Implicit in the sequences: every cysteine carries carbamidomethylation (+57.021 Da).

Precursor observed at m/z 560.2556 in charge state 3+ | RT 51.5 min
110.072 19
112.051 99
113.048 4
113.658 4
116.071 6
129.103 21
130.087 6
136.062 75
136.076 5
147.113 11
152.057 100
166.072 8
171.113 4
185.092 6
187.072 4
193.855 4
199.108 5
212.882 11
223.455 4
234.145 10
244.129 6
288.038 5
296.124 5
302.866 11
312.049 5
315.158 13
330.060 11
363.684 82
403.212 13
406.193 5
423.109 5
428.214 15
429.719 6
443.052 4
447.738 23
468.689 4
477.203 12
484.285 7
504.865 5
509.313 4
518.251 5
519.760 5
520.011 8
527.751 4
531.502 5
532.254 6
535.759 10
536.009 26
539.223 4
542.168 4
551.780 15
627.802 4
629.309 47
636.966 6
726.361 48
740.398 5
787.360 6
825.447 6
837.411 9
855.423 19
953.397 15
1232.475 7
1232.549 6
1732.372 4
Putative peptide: KDS[Phospho]KGELDPPEPMR
ID confidence: 99%
Calculated monoisotopic mass: 1677.7433 Da
Intensity explained: 31%
Source protein: Voltage-dependent T-type calcium channel subunit alpha-1I (CACNA1I, Q9P0X4)
Ions assigned:
* 403.21 = y3
* 532.25 = y4
* 629.31 = y5
* 315.16 = y5++
* 726.36 = y6
* 363.68 = y6++
* 244.13 = b2
* 539.22 = b4
* 953.40 = b8
* 477.20 = b8++
* 740.40 = b7-H3PO4
* 855.42 = b8-H3PO4
* 428.21 = b8-H3PO4++
* 468.69 = b8-NH3++

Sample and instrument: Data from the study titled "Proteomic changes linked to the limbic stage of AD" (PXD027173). In terms of species, the sample is from Homo sapiens. Recorded for this sample: material: brain tissue, entorhinal cortex; clinical group: Alzheimer's disease (Braak stage III-IV); extract: Fe(III)-IMAC phosphopeptide enrichment. Cleaved with trypsin. Run on Q Exactive HF, fragmented with HCD.